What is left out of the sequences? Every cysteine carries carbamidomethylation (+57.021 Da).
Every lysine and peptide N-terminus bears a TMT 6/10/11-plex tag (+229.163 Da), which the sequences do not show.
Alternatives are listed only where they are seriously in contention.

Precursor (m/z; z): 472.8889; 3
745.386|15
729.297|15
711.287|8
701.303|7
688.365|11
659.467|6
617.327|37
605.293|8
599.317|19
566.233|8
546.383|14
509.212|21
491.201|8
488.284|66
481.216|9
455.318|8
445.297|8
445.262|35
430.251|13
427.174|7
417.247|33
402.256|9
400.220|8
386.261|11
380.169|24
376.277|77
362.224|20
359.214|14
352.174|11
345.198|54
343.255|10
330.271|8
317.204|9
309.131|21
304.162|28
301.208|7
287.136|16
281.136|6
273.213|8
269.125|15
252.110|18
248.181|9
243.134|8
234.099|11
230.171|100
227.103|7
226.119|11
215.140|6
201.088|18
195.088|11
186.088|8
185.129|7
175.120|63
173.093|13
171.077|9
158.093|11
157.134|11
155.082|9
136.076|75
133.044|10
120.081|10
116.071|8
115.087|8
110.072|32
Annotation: no assignments
Putative peptide: no reliable match

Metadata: The sample was taken from Mus musculus.